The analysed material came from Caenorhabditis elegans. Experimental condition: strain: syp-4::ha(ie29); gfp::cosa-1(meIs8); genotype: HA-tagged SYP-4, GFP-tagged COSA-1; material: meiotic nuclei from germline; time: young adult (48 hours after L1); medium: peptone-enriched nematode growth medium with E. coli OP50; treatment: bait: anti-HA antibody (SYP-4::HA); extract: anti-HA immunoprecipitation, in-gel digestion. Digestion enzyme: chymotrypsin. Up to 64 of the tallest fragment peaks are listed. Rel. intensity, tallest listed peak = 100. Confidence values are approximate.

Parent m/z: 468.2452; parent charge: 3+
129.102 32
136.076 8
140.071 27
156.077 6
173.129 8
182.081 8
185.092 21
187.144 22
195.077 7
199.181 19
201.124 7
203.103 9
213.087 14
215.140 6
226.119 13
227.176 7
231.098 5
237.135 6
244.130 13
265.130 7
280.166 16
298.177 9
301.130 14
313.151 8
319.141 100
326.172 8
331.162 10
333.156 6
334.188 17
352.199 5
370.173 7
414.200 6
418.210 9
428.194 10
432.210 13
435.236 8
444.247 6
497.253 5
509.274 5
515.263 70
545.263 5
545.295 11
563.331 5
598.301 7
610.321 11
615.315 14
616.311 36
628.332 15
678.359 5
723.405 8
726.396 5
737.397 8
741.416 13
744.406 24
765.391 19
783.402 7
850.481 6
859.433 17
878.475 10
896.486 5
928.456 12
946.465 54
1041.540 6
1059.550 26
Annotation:
182.081: y1 +Y
319.141: y2 +H
418.210: y3 +V
515.263: y4 +P
616.311: y5 +T
744.406: y6 +K
859.433: y7 +D
946.465: y8 +S
1059.550: y9 +L
231.098: b2 +ET
301.130: y2-H2O
497.253: y4-H2O
598.301: y5-H2O
726.396: y6-H2O
928.456: y8-H2O
1041.540: y9-H2O
213.087: b2-H2O
326.172: b3-H2O
203.103: a2
173.129: int LS-CO
187.144: int TI-CO
199.181: int IL-CO
201.124: int LS
215.140: int TI
227.176: int IL
237.135: int VH
244.130: int DK
280.166: int TPV-H2O
298.177: int TPV
313.151: int SDK-H2O
331.162: int SDK
334.188: int PVH
432.210: int SDKT
435.236: int TPVH
444.247: int LSDK
136.076: imm(Y)
Putative peptide: ETILSDKTPVHY, probability 99%
PTMs: none | Precursor error: -0.2 ppm | Intensity explained: 68% | Bond coverage: 10 of 11 | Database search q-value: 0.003 | Protein match: Large ribosomal subunit protein bL28m (mrpl-28, O76606) | Protein positions: 55-66 | Neutral mass: 1401.714 Da